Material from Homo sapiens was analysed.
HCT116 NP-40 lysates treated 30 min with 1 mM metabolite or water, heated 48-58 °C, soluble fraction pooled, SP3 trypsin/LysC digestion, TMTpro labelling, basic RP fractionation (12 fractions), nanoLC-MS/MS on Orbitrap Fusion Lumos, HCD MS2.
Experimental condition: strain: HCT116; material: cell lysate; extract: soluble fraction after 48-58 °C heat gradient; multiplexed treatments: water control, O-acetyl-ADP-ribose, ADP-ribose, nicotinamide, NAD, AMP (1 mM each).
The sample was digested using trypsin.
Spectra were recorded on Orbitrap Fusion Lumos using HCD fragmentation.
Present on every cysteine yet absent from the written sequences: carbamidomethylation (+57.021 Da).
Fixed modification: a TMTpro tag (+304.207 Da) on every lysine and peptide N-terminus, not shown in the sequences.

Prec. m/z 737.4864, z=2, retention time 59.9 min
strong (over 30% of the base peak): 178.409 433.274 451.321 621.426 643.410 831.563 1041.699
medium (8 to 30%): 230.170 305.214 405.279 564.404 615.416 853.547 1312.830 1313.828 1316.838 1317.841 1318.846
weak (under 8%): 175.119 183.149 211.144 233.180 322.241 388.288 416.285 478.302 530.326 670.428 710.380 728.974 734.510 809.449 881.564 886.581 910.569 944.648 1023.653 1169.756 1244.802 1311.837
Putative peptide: QPLPLGLK
P(correct): 0.80
Runners-up: QPLPLGIK (0.20)
Ion assignments under the best match:
183.149,internal PL-CO
211.144,internal PL
305.214,intact tag
405.279,a1
416.285,y5++
433.274,b1
451.321,y1
478.302,internal PLPLG
530.326,b2
564.404,y2
615.416,a3
621.426,y3
643.410,b3
728.974,precursor-NH3++
734.510,y4
831.563,y5
853.547,b5
910.569,b6
944.648,y6
1023.653,b7
1041.699,y7